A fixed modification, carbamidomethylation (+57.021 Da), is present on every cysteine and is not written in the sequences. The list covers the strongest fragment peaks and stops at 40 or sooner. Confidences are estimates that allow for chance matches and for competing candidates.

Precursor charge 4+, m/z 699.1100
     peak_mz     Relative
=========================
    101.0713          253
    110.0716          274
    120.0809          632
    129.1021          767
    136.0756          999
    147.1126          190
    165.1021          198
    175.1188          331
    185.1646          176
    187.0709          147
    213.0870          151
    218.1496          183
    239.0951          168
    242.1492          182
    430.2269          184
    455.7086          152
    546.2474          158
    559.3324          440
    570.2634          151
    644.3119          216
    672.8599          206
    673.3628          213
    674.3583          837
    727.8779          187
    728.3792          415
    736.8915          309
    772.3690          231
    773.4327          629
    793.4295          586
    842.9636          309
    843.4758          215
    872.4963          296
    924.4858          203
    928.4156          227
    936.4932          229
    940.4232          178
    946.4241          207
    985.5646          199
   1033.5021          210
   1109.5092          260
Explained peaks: 175.1188 -> y1 +R, 559.3324 -> y4 +KQQ, 674.3583 -> y5 +N(+0.98), 773.4327 -> y6 +V, 872.4963 -> y7 +V, 672.8599 -> y11 2+, 736.8915 -> y12 2+ +Q, 793.4295 -> y13 2+ +L, 842.9636 -> y14 2+ +V, 924.4858 -> y15 2+ +Y, 644.3119 -> b7, 772.3690 -> b8 +Q, 946.4241 -> b10 +SS, 1109.5092 -> b11 +Y, 727.8779 -> y12-H2O 2+, 728.3792 -> y12-NH3 2+, 928.4156 -> b10-H2O, 546.2474 -> b11-H2O 2+, 242.1492 -> internal LQ, 101.0713 -> imm(Q), 136.0756 -> imm(Y), 673.3628 -> y11 2+ 13C
Peptide matches: {"GRTQGGSQSSYVLQTEELVVN(+0.98)KQQR": "90%"}
Modified residues: deamidation on N21; Elemental formula: C116H193N37O43; Monoisotopic mass: 2792.4053 Da; Precursor error: +2.0 ppm; Explained intensity: 64%; Bond coverage: 12 of 24; Order not shown by the fragments: G1-S7, T15-L18, K22-Q24

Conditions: The sample analysed here came from Homo sapiens. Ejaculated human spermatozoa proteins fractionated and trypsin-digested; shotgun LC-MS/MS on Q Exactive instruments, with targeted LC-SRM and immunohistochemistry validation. Enzymatic digestion was performed using trypsin. Fragmentation: HCD.